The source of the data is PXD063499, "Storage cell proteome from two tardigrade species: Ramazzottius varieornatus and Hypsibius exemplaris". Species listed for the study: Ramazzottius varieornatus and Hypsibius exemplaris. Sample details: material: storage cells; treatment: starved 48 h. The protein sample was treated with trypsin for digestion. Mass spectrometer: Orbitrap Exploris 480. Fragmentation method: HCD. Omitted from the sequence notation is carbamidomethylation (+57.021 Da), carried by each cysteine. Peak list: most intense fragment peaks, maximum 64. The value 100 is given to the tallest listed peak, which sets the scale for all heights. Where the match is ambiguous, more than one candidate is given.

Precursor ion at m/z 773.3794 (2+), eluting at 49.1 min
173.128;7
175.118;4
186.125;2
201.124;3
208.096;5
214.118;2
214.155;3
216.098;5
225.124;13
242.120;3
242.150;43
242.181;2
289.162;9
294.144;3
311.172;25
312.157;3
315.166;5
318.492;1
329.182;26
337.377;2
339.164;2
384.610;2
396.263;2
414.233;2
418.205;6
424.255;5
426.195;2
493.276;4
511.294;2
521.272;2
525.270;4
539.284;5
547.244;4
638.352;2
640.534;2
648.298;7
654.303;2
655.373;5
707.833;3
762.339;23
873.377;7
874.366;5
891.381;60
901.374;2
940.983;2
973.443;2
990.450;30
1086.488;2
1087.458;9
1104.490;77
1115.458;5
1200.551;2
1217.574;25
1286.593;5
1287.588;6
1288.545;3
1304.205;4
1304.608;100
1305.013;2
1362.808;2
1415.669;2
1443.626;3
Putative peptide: LQSINVENTEENR (very strong)
Mods: none
Calculated monoisotopic mass: 1544.7431 Da
Precursor mass error: +0.8 ppm
Intensity explained: 88%
Bonds covered: 11 of 12
Observed mass: 1544.744 Da
Residues the ladder does not order: L1-Q2
Marked peaks:
173.128;7 SI-CO internal
175.118;4 y1
186.125;2 NV-CO internal
201.124;3 SI internal
208.096;5 ?
214.118;2 NV internal
214.155;3 a2
216.098;5 QS internal
225.124;13 b2-NH3
242.120;3 ?
242.150;43 b2
242.181;2 ?
289.162;9 y2
294.144;3 ?
311.172;25 b3-H2O
312.157;3 b3-NH3
315.166;5 SIN internal
318.492;1 ?
329.182;26 b3
337.377;2 ?
339.164;2 ?
384.610;2 ?
396.263;2 ?
414.233;2 SINV internal
418.205;6 y3
424.255;5 b4-H2O
426.195;2 ?
493.276;4 ?
511.294;2 ?
521.272;2 ?
525.270;4 ?
539.284;5 b5-NH3
547.244;4 y4
638.352;2 b6-NH3
640.534;2 ?
648.298;7 y5
654.303;2 ?
655.373;5 b6
707.833;3 y12-H2O++
762.339;23 y6
873.377;7 y7-H2O
874.366;5 ?
891.381;60 y7
901.374;2 ?
940.983;2 ?
973.443;2 ?
990.450;30 y8
1086.488;2 y9-H2O
1087.458;9 y9-NH3
1104.490;77 y9
1115.458;5 ?
1200.551;2 y10-NH3
1217.574;25 y10
1286.593;5 y11-H2O
1287.588;6 y11-NH3
1288.545;3 ?
1304.205;4 ?
1304.608;100 y11
1305.013;2 ?
1362.808;2 ?
1415.669;2 ?
1443.626;3 ?